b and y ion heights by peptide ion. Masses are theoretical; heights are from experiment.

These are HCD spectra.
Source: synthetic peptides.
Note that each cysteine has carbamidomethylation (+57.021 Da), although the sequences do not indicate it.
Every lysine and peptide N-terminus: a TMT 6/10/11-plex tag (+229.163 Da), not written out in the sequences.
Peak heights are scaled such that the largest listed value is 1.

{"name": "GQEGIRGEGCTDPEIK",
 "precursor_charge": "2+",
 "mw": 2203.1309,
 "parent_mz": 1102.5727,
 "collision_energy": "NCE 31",
 "data": [
  {"MZ": 376.276, "I": 0.13, "assignment": "y1"},
  {"MZ": 489.360, "I": 0.08, "assignment": "y2"},
  {"MZ": 544.293, "I": 0.02, "assignment": "b3"},
  {"MZ": 715.455, "I": 1.00, "assignment": "y4"},
  {"MZ": 745.349, "I": 0.19, "assignment": "b12++"},
  {"MZ": 830.482, "I": 0.01, "assignment": "y5"},
  {"MZ": 830.930, "I": 0.07, "assignment": "y13++"},
  {"MZ": 858.396, "I": 0.04, "assignment": "b14++"},
  {"MZ": 870.500, "I": 0.03, "assignment": "b6"},
  {"MZ": 914.938, "I": 0.03, "assignment": "b15++"},
  {"MZ": 1056.564, "I": 0.05, "assignment": "b8"},
  {"MZ": 1148.582, "I": 0.04, "assignment": "y8"},
  {"MZ": 1334.646, "I": 0.01, "assignment": "y10"},
  {"MZ": 1489.690, "I": 0.63, "assignment": "b12"},
  {"MZ": 1715.786, "I": 0.02, "assignment": "b14"},
  {"MZ": 1828.870, "I": 0.02, "assignment": "b15"}
]}

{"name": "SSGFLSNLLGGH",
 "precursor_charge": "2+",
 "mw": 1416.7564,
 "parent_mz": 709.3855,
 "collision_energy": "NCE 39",
 "data": [
  {"MZ": 156.077, "I": 1.00, "assignment": "y1"},
  {"MZ": 213.098, "I": 0.39, "assignment": "y2"},
  {"MZ": 270.120, "I": 0.46, "assignment": "y3"},
  {"MZ": 317.202, "I": 0.05, "assignment": "b1"},
  {"MZ": 383.204, "I": 0.17, "assignment": "y4"},
  {"MZ": 461.256, "I": 0.11, "assignment": "b3"},
  {"MZ": 608.324, "I": 0.37, "assignment": "b4"},
  {"MZ": 721.408, "I": 0.27, "assignment": "b5"},
  {"MZ": 808.440, "I": 0.23, "assignment": "b6"},
  {"MZ": 922.483, "I": 0.69, "assignment": "b7"},
  {"MZ": 1035.567, "I": 0.41, "assignment": "b8"},
  {"MZ": 1148.651, "I": 0.10, "assignment": "b9"},
  {"MZ": 1205.673, "I": 0.13, "assignment": "b10"},
  {"MZ": 1262.694, "I": 0.13, "assignment": "b11"}
]}

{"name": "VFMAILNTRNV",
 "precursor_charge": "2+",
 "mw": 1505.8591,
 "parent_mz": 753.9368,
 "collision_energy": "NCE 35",
 "data": [
  {"MZ": 232.129, "I": 0.04, "assignment": "y2"},
  {"MZ": 329.239, "I": 1.00, "assignment": "b1"},
  {"MZ": 388.230, "I": 0.06, "assignment": "y3"},
  {"MZ": 476.307, "I": 0.36, "assignment": "b2"},
  {"MZ": 489.278, "I": 0.07, "assignment": "y4"},
  {"MZ": 603.321, "I": 0.11, "assignment": "y5"},
  {"MZ": 607.348, "I": 0.36, "assignment": "b3"},
  {"MZ": 638.376, "I": 0.42, "assignment": "b9++"},
  {"MZ": 678.385, "I": 0.67, "assignment": "b4"},
  {"MZ": 695.397, "I": 0.20, "assignment": "b10++"},
  {"MZ": 716.405, "I": 0.20, "assignment": "y6"},
  {"MZ": 791.469, "I": 0.82, "assignment": "b5"},
  {"MZ": 829.489, "I": 0.16, "assignment": "y7"},
  {"MZ": 900.526, "I": 0.33, "assignment": "y8"},
  {"MZ": 904.553, "I": 0.43, "assignment": "b6"},
  {"MZ": 1018.596, "I": 0.18, "assignment": "b7"},
  {"MZ": 1031.567, "I": 0.30, "assignment": "y9"},
  {"MZ": 1178.635, "I": 0.98, "assignment": "y10"}
]}

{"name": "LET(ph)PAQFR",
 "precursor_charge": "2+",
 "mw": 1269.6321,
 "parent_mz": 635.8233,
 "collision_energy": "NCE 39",
 "data": [
  {"MZ": 175.119, "I": 0.34, "assignment": "y1"},
  {"MZ": 322.187, "I": 0.10, "assignment": "y2"},
  {"MZ": 343.254, "I": 0.37, "assignment": "b1"},
  {"MZ": 450.246, "I": 0.07, "assignment": "y3"},
  {"MZ": 472.297, "I": 0.22, "assignment": "b2"},
  {"MZ": 618.336, "I": 1.00, "assignment": "y5"},
  {"MZ": 653.311, "I": 0.03, "assignment": "b3"},
  {"MZ": 821.401, "I": 0.03, "assignment": "b5"}
]}

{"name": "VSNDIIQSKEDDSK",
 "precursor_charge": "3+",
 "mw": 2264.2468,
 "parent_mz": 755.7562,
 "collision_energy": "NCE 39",
 "data": [
  {"MZ": 329.239, "I": 0.61, "assignment": "b1"},
  {"MZ": 376.276, "I": 0.21, "assignment": "y1"},
  {"MZ": 416.271, "I": 0.17, "assignment": "b2"},
  {"MZ": 463.308, "I": 1.00, "assignment": "y2"},
  {"MZ": 530.314, "I": 0.12, "assignment": "b3"},
  {"MZ": 578.335, "I": 0.35, "assignment": "y3"},
  {"MZ": 590.335, "I": 0.06, "assignment": "y6++"},
  {"MZ": 633.851, "I": 0.13, "assignment": "y7++"},
  {"MZ": 645.341, "I": 0.96, "assignment": "b4"},
  {"MZ": 693.362, "I": 0.15, "assignment": "y4"},
  {"MZ": 697.880, "I": 0.10, "assignment": "y8++"},
  {"MZ": 722.432, "I": 0.06, "assignment": "b9++"},
  {"MZ": 754.422, "I": 0.10, "assignment": "y9++"},
  {"MZ": 758.425, "I": 0.31, "assignment": "b5"},
  {"MZ": 786.953, "I": 0.06, "assignment": "b10++"},
  {"MZ": 810.964, "I": 0.16, "assignment": "y10++"},
  {"MZ": 822.404, "I": 0.12, "assignment": "y5"},
  {"MZ": 844.467, "I": 0.15, "assignment": "b11++"},
  {"MZ": 868.478, "I": 0.03, "assignment": "y11++"},
  {"MZ": 871.509, "I": 0.16, "assignment": "b6"},
  {"MZ": 901.980, "I": 0.20, "assignment": "b12++"},
  {"MZ": 925.499, "I": 0.02, "assignment": "y12++"},
  {"MZ": 945.496, "I": 0.02, "assignment": "b13++"},
  {"MZ": 969.015, "I": 0.13, "assignment": "y13++"},
  {"MZ": 999.567, "I": 0.09, "assignment": "b7"},
  {"MZ": 1086.599, "I": 0.03, "assignment": "b8"},
  {"MZ": 1179.662, "I": 0.02, "assignment": "y6"},
  {"MZ": 1266.694, "I": 0.04, "assignment": "y7"},
  {"MZ": 1394.753, "I": 0.01, "assignment": "y8"}
]}